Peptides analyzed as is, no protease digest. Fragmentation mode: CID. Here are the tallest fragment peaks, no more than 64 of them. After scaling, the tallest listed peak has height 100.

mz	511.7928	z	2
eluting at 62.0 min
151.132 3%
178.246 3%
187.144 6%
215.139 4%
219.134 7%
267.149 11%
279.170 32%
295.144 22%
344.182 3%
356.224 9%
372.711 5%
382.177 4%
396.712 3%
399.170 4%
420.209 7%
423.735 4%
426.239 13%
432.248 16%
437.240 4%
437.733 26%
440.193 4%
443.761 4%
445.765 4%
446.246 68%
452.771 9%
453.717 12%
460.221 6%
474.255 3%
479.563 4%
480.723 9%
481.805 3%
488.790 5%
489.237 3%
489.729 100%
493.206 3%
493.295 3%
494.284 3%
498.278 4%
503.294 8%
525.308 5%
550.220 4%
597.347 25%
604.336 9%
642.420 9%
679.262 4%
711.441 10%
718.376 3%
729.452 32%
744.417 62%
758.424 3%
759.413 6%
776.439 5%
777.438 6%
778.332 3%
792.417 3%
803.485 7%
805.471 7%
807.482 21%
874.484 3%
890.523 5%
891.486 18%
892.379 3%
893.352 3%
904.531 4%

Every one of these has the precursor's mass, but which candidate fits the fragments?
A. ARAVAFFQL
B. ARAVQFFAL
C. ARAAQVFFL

ARAAQVFFL, choice C.

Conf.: secure, 99%
Matched peaks:
279.17 y2
372.71 b7(2+)
426.24 y3
437.24 b8-H2O(2+)
437.73 b8-NH3(2+)
446.25 b8(2+)
498.28 b5
525.31 y4
597.35 b6
744.42 b7
891.49 b8